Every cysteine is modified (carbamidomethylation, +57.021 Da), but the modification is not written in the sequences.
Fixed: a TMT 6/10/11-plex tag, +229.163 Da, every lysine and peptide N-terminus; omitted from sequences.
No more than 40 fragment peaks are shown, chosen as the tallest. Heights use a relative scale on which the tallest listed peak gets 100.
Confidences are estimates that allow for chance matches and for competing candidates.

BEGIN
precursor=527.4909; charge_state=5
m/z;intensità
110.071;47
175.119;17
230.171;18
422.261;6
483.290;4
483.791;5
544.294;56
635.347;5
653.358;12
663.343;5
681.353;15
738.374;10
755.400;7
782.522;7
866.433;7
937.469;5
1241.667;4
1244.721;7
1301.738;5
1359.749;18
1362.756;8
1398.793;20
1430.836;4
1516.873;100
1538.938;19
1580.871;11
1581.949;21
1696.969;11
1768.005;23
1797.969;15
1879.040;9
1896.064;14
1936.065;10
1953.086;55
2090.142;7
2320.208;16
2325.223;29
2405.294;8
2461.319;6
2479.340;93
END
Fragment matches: 175.12 -> y1 +R | 1244.72 -> y10 | 1301.74 -> y11 +G | 1398.79 -> y12 +P | 1696.97 -> y15 +AAR | 1768.01 -> y16 +A | 1896.06 -> y17 +Q | 1953.09 -> y18 +G | 2090.14 -> y19 +H | 544.29 -> b4 | 681.35 -> b5 +H | 738.37 -> b6 +G | 866.43 -> b7 +Q | 937.47 -> b8 +A | 1879.04 -> y17-NH3 | 1936.07 -> y18-NH3 | 663.34 -> b5-H2O | 653.36 -> a5 | 110.07 -> imm(H) | 230.17 -> tag ion
Possible identities:
1) AAGDHGQAAARPGPGKAASLSER [0.90]
PTMs: only the fixed ones
Calculated mass: 2632.4199 Da
Precursor mass error: -0.7 ppm
Species: Homo sapiens

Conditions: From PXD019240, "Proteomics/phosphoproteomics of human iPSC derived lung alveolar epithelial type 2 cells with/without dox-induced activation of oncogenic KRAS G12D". The biological source of the sample is Homo sapiens. Digestion was done with trypsin. Tandem mass spectra were obtained on Q Exactive HF-X. Processing: isotope clusters collapsed and converted to charge 1; other peaks left as measured.